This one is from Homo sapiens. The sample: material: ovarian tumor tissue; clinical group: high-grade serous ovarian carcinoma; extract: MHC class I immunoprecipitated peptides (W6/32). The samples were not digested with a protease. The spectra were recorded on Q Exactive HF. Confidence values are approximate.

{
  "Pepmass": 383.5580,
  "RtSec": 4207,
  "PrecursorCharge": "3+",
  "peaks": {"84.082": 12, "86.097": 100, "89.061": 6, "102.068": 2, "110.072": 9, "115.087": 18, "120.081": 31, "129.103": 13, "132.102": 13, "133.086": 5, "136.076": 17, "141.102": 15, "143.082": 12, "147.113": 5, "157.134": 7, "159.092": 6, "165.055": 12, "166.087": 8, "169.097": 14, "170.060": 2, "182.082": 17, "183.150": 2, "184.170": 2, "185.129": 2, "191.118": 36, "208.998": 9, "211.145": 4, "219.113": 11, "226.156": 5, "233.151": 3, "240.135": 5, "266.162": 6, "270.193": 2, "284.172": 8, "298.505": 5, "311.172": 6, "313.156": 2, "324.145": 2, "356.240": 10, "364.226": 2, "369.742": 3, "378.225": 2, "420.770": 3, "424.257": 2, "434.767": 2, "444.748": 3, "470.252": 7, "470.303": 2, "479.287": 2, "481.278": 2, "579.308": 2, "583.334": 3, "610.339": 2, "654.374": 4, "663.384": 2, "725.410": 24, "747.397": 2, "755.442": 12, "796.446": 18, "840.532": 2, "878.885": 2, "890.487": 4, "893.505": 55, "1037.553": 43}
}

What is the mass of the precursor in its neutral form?
1147.652 Da. Working: subtract the proton mass 1.00728 from the m/z, then multiply by 3.

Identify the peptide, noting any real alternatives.
AALPAAALWHK
P(correct): 0.99

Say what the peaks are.
147.113 y1
284.172 y2
470.252 y3
583.334 y4
654.374 y5
725.410 y6
796.446 y7
893.505 y8
298.505 y8^3
143.082 b2
424.257 b5
129.103 y1-H2O
266.162 y2-H2O
115.087 a2
141.102 internal-PA-CO
157.134 internal-AL-CO
169.097 internal-PA
183.150 internal-LP-CO
185.129 internal-AL
211.145 internal-LP
240.135 internal-PAA
311.172 internal-PAAA
324.145 internal-WH
610.339 internal-PAAALW
84.082 imm(K-NH3)
86.097 imm(L/I)
110.072 imm(H)
159.092 imm(W)